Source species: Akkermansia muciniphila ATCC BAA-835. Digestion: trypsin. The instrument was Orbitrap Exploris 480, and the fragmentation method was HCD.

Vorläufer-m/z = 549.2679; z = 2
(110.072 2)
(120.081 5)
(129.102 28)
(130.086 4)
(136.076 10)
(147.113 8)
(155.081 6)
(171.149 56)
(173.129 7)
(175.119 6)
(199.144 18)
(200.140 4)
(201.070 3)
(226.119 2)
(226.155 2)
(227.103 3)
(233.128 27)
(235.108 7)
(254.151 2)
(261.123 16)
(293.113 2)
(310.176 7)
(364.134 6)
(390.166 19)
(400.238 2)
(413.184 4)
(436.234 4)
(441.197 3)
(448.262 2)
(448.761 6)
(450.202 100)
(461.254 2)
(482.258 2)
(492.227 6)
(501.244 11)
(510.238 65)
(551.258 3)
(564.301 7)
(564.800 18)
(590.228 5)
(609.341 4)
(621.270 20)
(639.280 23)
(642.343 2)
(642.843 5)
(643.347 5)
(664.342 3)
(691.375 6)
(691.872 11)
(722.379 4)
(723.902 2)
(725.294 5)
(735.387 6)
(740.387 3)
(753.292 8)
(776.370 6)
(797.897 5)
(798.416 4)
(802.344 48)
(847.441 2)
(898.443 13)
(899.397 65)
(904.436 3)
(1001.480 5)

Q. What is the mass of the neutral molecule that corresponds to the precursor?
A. Taking the proton mass 1.00728 off the m/z and then multiplying by 2 gives 1096.521 Da.

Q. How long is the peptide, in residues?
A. Length: 9 residues.

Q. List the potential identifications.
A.
1) VVPYEPCYK (confidence 90%)

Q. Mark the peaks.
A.
  129.102 y1-H2O
  130.086 y1-NH3
  136.076 Y immonium
  147.113 y1
  171.149 a2
  199.144 b2
  201.070 int PC
  227.103 int EP
  233.128 int PY-CO
  261.123 int PY
  293.113 int YE
  310.176 y2
  364.134 int PCY
  390.166 int PYE
  413.184 y3
  441.197 y7-H2O++
  450.202 y7++
  492.227 y4-H2O
  510.238 y4
  590.228 int PYEPC
  621.270 y5-H2O
  639.280 y5
  753.292 int PYEPCY
  802.344 y6
  899.397 y7

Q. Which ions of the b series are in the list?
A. b2.

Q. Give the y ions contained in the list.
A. y1, y2, y3, y4, y5, y6 and y7.

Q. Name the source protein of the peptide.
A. Transcriptional regulator, MarR family with acetyltransferase activity (Amuc_0834, B2UQD2), residues 167 to 175.

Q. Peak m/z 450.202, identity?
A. What appears at m/z 450.202 is y7++, namely the last 7 residues (PYEPCYK), charge 2+.